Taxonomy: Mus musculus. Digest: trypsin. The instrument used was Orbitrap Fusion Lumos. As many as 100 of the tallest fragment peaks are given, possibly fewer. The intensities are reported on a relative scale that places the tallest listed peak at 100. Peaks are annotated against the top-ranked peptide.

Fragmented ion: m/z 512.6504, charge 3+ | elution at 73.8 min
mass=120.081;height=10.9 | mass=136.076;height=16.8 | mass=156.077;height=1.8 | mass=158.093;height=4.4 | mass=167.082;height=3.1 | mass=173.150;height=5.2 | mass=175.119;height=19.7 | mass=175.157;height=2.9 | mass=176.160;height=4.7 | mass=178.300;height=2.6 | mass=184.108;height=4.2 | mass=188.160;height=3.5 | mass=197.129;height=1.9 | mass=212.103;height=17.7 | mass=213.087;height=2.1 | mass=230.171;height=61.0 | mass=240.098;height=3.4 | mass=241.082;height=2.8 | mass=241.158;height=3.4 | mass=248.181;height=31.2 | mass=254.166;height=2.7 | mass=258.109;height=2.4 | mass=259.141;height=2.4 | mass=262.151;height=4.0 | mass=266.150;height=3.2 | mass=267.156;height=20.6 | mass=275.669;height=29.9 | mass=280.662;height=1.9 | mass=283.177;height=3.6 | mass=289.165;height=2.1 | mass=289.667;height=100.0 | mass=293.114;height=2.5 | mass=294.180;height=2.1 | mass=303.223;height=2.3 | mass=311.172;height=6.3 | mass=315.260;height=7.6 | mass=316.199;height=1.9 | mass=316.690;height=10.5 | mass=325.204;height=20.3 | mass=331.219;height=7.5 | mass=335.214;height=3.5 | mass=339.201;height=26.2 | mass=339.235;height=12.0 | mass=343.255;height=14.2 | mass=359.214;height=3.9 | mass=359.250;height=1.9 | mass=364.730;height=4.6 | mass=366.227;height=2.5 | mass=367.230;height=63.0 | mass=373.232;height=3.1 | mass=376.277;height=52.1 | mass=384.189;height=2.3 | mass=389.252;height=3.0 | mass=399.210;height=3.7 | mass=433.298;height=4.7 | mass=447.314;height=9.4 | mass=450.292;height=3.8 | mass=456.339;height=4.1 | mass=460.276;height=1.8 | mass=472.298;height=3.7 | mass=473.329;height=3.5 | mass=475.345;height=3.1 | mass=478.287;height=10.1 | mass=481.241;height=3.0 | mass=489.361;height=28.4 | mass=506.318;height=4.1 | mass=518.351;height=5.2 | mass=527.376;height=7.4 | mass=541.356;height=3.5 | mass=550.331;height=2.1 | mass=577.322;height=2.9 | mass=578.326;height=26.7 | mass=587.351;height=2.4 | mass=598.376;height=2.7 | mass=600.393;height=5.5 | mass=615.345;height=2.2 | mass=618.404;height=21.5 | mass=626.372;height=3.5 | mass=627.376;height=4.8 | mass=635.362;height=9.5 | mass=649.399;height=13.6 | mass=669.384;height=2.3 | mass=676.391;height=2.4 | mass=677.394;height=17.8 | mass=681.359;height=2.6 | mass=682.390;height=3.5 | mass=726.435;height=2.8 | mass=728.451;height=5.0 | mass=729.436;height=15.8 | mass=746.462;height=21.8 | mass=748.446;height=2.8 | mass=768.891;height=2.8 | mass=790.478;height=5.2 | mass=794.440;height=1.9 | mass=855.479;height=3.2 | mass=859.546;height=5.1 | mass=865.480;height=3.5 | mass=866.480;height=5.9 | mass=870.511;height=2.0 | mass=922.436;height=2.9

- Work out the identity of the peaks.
  - y1 +K(tmt), 376.277
- y2 +L, 489.361
- y3 +E, 618.404
- y4 +Q, 746.462
- y5 +I, 859.546
- b1 +(tmt)-H, 367.230
- b3 +PN, 578.326
- b3^2+, 289.667
- b4 +V, 677.394
- b4^2+, 339.201
- b5 +I, 790.478
- y1-NH3, 359.250
- y3-H2O, 600.393
- y4-H2O, 728.451
- y4-NH3, 729.436
- y4-H2O^2+, 364.730
- b3-H2O^2+, 280.662
- a1, 339.235
- a3, 550.331
- a4, 649.399
- int. PN-CO, 184.108
- int. PN, 212.103
- int. QE-H2O, 240.098
- int. QE, 258.109
- int. PNV, 311.172
- int. PNVIQE, 681.359
- cleaved tag, 230.171

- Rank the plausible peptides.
  1) (tmt)-HPNVIQELK(tmt), 99%

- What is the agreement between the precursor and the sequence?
  Computed m/z 512.6485, giving +3.7 ppm error.

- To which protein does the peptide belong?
  Metal transporter CNNM1 (Cnnm1, Q0GA42), residues 640 to 648; the same sequence is also encoded elsewhere (other genes: 1).

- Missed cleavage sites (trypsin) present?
  The peptide contains none.

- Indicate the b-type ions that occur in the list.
  b1, b3, b4 and b5.